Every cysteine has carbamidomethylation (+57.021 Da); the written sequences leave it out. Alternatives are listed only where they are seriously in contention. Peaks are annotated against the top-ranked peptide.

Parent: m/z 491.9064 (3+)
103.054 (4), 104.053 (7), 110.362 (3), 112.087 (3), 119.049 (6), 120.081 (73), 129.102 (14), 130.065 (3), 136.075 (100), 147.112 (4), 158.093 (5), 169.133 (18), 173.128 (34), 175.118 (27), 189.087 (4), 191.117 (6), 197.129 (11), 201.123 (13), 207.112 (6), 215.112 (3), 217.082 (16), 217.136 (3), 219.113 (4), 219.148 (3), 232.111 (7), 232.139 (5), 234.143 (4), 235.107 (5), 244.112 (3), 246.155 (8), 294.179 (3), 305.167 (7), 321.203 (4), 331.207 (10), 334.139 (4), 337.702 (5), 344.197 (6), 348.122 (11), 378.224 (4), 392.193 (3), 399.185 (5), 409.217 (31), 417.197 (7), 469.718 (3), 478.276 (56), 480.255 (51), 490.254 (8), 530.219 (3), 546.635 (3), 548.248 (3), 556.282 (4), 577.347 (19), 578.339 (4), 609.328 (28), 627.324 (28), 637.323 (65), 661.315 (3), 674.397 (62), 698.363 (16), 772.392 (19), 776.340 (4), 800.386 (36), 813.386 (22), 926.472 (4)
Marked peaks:
104.053  imm M
112.087  imm R-NH3
120.081  imm F
136.075  imm Y
158.093  y1-NH3
173.128  a2
175.118  y1
189.087  internal-SE-CO
191.117  internal-AF-CO
201.123  b2
207.112  internal-AY-CO
217.082  internal-SE
219.113  internal-AF
235.107  internal-AY
246.155  y2
334.139  internal-DAF
348.122  internal-SEM
392.193  y3-NH3
399.185  b4-H2O
409.217  y3
417.197  b4
480.255  y4
627.324  y5
661.315  b6
698.363  y6
776.340  b7
813.386  y7
926.472  y8
Peptide: TVSEMIDAFAYAR (99%)
Chemical formula: C65H100N16O21S
Protein: 1,4-dihydroxy-2-naphthoyl-CoA synthase (menB, A0ABN3ZE98)
Position in protein: 40-52
Species: Bacillus atrophaeus
Order not shown by the fragments: T1-V2, S3-E4
Likely co-fragmented peptide: RFWFYPVFVGR/3 at m/z 491.93, with y2 232.139, y3 331.207, y4 478.276, b3 490.254, y5 577.347, b4 637.323, y6 674.397, b5 800.386

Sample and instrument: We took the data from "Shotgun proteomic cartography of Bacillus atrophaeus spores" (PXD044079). Species of origin: Bacillus atrophaeus ATCC 9372. Conditions of this sample: strain: ATCC 9372; material: spores; extract: SDS-PAGE single band, trypsin digest. The proteins underwent trypsin digestion. Source instrument: Q Exactive HF.